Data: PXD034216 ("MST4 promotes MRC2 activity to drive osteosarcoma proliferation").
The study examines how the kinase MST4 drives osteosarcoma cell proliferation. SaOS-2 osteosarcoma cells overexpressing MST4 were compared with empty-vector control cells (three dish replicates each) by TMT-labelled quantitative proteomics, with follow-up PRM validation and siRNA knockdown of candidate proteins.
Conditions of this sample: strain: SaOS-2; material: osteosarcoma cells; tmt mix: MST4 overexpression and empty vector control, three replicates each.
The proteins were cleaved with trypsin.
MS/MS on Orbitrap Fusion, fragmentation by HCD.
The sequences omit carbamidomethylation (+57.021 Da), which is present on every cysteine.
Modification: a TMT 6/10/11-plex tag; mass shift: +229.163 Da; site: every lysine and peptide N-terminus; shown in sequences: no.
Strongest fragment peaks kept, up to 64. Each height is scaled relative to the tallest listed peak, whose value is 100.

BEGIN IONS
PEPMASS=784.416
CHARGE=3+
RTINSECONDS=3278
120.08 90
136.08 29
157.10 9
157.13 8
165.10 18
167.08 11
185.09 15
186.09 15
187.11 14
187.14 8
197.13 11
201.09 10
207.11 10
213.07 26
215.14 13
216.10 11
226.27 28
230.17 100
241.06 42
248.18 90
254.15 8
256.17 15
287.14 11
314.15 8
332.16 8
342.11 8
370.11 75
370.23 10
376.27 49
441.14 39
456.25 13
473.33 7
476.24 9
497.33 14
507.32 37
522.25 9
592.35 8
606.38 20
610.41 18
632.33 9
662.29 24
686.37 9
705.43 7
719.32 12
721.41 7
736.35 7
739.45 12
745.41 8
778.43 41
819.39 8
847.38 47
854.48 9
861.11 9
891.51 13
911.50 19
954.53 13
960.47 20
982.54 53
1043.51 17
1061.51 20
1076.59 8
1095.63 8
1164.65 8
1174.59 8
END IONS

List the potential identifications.
  MDGEGQLTLTGQLGDVMK (confidence 99%)

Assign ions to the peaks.
230.17 -> intact tag, 287.14 -> int TGQ, 376.27 -> y1, 476.24 -> b2, 507.32 -> y2, 606.38 -> y3, 662.29 -> b4, 719.32 -> b5, 721.41 -> y4, 778.43 -> y5, 819.39 -> a6, 847.38 -> b6, 891.51 -> y6, 960.47 -> b7, 1043.51 -> b8-H2O, 1061.51 -> b8, 1076.59 -> y8, 1174.59 -> b9

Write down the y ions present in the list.
y1, y2, y3, y4, y5, y6 and y8.